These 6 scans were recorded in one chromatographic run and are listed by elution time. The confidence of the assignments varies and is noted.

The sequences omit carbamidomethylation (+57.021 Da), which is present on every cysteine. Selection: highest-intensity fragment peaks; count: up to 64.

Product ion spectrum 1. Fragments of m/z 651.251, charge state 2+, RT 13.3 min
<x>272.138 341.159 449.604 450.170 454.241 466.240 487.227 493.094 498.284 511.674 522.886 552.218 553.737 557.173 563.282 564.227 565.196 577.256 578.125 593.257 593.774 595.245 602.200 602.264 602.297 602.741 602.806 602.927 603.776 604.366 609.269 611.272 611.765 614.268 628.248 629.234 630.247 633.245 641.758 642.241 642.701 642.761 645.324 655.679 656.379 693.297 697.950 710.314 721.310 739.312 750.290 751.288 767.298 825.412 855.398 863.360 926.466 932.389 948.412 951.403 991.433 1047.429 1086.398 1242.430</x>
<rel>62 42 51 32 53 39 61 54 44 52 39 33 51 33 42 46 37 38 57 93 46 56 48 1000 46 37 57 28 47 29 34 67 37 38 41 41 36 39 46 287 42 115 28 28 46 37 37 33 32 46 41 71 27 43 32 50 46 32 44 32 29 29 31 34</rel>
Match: RDS[+79.9663]LGTY[+79.9663]SSR 85%
Fragment assignments: 272.138 -> b2; 341.159 -> b3-H3PO4; 454.241 -> b4-H3PO4; 511.674 -> b8-H2O++; 552.218 -> b4; 602.264 -> prec-H3PO4++; 642.241 -> prec-H2O++; 750.290 -> y6; 863.360 -> y7; 932.389 -> y8-H3PO4; 1047.429 -> y9-H3PO4

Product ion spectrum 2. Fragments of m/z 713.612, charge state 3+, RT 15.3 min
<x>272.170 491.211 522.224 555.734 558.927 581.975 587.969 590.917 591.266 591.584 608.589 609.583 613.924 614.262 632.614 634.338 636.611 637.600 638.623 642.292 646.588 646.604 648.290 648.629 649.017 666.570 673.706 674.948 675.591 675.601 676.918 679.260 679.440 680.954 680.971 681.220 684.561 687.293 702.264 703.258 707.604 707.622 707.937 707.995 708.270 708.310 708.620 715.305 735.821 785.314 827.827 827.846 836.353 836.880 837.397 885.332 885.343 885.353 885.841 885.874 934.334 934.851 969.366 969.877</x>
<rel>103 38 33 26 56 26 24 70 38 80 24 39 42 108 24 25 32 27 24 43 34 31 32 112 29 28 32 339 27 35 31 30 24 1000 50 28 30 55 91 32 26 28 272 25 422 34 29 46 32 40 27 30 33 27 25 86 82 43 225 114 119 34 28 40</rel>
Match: NSS[+79.9663]PEDRYEEQERS[+79.9663]PR 80%; alternatively NS[+79.9663]SPEDRYEEQERS[+79.9663]PR 5%
Fragment assignments for the leading candidate: 272.170 -> y2; 491.211 -> y7++; 555.734 -> y8++; 590.917 -> y13+++; 646.588 -> y14+++; 675.591 -> y15+++; 680.954 -> prec-H3PO4+++; 707.604 -> prec-H2O+++; 707.937 -> prec-NH3+++; 708.270 -> b11++; 715.305 -> y10++; 836.880 -> y13-H3PO4++; 885.343 -> b14-H3PO4++; 885.874 -> y13++; 934.334 -> b14++; 969.366 -> y14++; 969.877 -> y14++ M+1

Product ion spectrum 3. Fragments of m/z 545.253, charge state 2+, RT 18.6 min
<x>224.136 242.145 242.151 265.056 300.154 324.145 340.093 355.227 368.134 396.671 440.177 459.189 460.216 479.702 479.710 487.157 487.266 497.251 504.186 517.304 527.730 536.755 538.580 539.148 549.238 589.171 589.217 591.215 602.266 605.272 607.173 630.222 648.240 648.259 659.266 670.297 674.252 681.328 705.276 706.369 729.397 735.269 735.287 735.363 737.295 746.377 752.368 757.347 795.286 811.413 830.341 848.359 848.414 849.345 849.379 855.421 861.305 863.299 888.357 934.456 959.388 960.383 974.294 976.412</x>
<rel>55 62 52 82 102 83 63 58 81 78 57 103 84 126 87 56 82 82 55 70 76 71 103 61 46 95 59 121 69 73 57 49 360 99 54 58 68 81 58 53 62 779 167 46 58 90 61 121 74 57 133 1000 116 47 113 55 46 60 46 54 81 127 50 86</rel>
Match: IQISGSNY[+79.9663]K 99%
Fragment assignments: 224.136 -> b2-H2O; 242.151 -> b2; 368.134 -> y6++; 479.702 -> y8-H2O++; 487.157 -> y3-NH3; 504.186 -> y3; 591.215 -> y4; 630.222 -> y5-H2O; 648.240 -> y5; 735.269 -> y6; 830.341 -> y7-H2O; 848.359 -> y7; 959.388 -> y8-NH3; 976.412 -> y8

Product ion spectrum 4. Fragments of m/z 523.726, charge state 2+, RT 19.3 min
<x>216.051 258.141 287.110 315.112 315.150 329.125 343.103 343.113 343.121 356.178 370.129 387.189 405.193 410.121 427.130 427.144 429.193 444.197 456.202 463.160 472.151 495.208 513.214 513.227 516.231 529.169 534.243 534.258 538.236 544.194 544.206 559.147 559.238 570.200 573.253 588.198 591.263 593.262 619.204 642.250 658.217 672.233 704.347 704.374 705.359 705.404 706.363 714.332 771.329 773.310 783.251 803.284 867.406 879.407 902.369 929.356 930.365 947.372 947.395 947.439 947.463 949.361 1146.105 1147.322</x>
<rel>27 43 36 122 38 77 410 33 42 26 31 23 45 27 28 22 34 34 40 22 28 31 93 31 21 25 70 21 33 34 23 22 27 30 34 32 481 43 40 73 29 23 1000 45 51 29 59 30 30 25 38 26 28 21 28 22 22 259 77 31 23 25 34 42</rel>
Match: VY[+79.9663]IGEEEK 99%
Fragment assignments: 258.141 -> y2-H2O; 315.112 -> a2; 343.103 -> b2; 387.189 -> y3-H2O; 405.193 -> y3; 495.208 -> b4-H2O; 513.214 -> b4; 516.231 -> y4-H2O; 534.243 -> y4; 573.253 -> y5-H2O; 591.263 -> y5; 642.250 -> b5; 704.347 -> y6; 929.356 -> y7-H2O; 930.365 -> y7-NH3; 947.372 -> y7

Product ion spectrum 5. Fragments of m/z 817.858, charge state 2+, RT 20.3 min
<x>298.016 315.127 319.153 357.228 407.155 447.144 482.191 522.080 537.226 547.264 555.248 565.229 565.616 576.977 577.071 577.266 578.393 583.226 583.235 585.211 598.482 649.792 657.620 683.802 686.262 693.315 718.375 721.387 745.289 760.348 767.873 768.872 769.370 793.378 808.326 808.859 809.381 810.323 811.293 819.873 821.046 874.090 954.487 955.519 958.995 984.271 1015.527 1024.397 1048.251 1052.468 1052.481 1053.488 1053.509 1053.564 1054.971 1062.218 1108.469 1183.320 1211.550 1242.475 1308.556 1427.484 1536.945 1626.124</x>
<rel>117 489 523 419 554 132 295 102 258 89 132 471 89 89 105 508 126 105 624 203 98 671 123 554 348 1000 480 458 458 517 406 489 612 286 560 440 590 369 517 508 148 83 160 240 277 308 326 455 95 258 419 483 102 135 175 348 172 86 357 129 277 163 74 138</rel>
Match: YSSSGTPSSAS[+79.9663]PALSR 50%
Fragment assignments: 357.228 -> y3-H2O; 407.155 -> b4-H2O; 482.191 -> b5; 565.229 -> b6-H2O; 577.266 -> y11++; 583.235 -> b6; 683.802 -> y14-H2O++; 768.872 -> prec-H3PO4++; 769.370 -> prec-H3PO4++ M+1; 808.859 -> prec-H2O++; 954.487 -> y10-H3PO4; 1052.481 -> y10; 1053.488 -> y10 M+1; 1242.475 -> b13-H2O

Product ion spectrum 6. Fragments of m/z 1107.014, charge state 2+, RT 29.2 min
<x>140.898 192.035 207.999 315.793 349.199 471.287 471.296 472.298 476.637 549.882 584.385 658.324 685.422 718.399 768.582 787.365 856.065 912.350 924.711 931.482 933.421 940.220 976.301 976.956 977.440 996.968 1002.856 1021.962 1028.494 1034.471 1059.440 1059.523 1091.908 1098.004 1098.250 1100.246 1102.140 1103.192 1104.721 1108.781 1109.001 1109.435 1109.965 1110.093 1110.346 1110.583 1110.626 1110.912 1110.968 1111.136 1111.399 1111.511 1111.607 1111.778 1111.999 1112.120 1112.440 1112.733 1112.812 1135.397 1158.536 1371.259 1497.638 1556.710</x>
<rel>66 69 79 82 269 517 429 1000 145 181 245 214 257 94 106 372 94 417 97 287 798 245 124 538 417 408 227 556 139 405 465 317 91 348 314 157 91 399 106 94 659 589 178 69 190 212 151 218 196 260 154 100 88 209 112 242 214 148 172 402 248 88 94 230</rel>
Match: GYKPPDEGPSEY[+79.9663]QTIPLNK 85%; alternatively GYKPPDEGPS[+79.9663]EYQTIPLNK 5%
Fragment assignments for the leading candidate: 471.296 -> y4; 584.385 -> y5; 658.324 -> b6; 685.422 -> y6; 787.365 -> b7; 976.956 -> b17++; 996.968 -> y17++; 1028.494 -> b10; 1098.004 -> prec-H2O++

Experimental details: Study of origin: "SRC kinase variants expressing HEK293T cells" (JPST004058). Sample from Homo sapiens. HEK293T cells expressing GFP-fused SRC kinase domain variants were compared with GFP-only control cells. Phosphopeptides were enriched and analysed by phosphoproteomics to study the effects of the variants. Lysate digested with EasyPep Mini kit; phosphopeptides enriched with High-Select TiO2 kit; LC-MS/MS. The sample: strain: HEK293T; material: cell lysate; extract: TiO2 phosphopeptide enrichment. The digestion used trypsin.